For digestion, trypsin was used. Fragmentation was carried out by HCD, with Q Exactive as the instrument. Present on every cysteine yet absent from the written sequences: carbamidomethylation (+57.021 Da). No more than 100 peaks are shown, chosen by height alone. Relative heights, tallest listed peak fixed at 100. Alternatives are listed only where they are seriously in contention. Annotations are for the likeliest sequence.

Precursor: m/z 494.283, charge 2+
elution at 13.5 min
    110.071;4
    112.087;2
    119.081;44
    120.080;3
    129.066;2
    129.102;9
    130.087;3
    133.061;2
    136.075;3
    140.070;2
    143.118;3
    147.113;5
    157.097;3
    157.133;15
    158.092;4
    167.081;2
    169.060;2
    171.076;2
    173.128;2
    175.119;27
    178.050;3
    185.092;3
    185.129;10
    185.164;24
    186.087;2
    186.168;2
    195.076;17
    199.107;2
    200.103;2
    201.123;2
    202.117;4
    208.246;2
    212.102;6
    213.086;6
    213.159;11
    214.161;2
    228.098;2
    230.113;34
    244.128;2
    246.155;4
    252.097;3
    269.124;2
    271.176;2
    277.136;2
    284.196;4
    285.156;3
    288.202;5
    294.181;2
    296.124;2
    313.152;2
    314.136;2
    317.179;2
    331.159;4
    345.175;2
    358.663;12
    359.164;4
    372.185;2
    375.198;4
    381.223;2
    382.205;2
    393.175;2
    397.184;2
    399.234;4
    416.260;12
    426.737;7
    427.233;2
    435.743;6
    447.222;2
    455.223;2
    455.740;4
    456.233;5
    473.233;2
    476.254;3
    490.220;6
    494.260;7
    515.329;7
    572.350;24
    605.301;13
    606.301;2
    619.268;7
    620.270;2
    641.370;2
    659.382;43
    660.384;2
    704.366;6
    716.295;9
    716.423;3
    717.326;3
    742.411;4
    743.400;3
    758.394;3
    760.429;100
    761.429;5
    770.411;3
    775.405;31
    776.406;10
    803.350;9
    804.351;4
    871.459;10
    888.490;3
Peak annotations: 175.119 y(1) +R | 605.301 y(5) | 704.366 y(6) +V | 775.405 y(7) +A | 888.490 y(8) +I | 213.159 b(2) +VI | 284.196 b(3) +A | 158.092 y(1)-NH3 | 871.459 y(8)-NH3 | 435.743 y(8)-H2O(2+) | 185.164 a(2) | 372.185 int(AVSN) | 112.087 R-NH3 immonium | 186.168 a(2) 13C | 214.161 b(2) 13C | 606.301 y(5) 13C | 776.406 y(7) 13C
Top hit: VIAVSNTQR, probability 99%
Explained intensity: 22%
Bonds covered: 5 of 8
Precursor neutral mass: 986.551 Da
Order not fixed by the main ion series: S5-Q8